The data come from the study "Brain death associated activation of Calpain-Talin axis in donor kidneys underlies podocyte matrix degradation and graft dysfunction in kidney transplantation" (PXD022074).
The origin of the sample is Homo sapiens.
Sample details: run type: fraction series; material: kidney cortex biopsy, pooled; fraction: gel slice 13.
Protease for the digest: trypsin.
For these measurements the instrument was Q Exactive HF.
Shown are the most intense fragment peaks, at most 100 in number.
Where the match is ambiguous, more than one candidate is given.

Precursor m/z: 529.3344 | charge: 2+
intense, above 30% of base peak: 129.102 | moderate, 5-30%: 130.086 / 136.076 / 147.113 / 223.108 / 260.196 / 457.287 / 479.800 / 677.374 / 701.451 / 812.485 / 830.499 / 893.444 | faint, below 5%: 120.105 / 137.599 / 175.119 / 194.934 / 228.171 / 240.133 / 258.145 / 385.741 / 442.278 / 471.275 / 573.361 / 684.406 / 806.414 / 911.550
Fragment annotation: 129.102 is y1-H2O | 830.499 is y7 | 147.113 is y1 | 479.800 is y8++ | 130.086 is y1-NH3 | 260.196 is y2 | 701.451 is y6 | 812.485 is y7-H2O | 911.550 is b8 | 228.171 is b2 | 573.361 is y5
Call: VKEKEAILK - 0.99
Modified residues: none
Molecular formula: C48H88N12O14
Calculated monoisotopic mass: 1056.6543 Da
Mass error: -0.0 ppm
Intensity explained: 70%
Protein: Septin-10 (SEPTIN10, Q9P0V9)
Residues: 374-382
Measured neutral mass: 1056.654 Da
Order not fixed by the main ion series: E5-I7